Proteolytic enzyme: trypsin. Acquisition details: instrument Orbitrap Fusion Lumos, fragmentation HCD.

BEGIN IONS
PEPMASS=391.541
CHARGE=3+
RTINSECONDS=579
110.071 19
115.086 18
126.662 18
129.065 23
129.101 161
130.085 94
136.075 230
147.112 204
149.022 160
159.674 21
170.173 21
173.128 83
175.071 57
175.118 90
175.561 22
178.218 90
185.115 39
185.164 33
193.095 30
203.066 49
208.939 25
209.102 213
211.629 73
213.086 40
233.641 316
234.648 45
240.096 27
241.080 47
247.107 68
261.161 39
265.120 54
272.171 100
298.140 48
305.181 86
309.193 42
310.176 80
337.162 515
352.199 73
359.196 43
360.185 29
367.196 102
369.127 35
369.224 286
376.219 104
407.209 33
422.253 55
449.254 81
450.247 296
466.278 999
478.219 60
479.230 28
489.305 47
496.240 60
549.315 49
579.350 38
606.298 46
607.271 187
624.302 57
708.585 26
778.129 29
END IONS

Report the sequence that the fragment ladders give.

Precursor m/z = 391.541, charge = 3+, neutral mass = 1171.601 Da.

In the y series, reading runs from the C-terminus and begins at water plus a proton (19.018):
y1 147.112: +128.094 = K
y2 310.176: +163.064 = Y
y3 367.196: +57.020 = G
y4 496.240: +129.044 = E
y5 624.302: +128.062 = Q
Mass difference, last y ion to MH+: 548.31 = unidentified residues

With a proton (1.007) as the starting point, the b ladder from the N-terminus reads:
b2 209.102: +208.095 = a mass that would fit A + H
b3 337.162: +128.060 = Q
b4 450.247: +113.085 = L/I
b5 549.315: +99.068 = V

The steps fix [208.095]QLVQEGYK, where a mass stands for residues that they leave open. I and L are not distinguished.

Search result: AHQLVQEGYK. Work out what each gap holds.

208.095 = AH (calculated 208.096)
Whole peptide: calculated 1171.599 Da, measured 1171.601.

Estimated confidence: 99%
Fragment matches: immonium H = 110.071, y1-H2O = 129.101, y1-NH3 = 130.085, immonium Y = 136.075, y1 = 147.112, b2 = 209.102, y2 = 310.176, b3 = 337.162, y3 = 367.196, a4 = 422.253, b4 = 450.247, y4 = 496.240, b5 = 549.315, y5-H2O = 606.298, y5-NH3 = 607.271, y5 = 624.302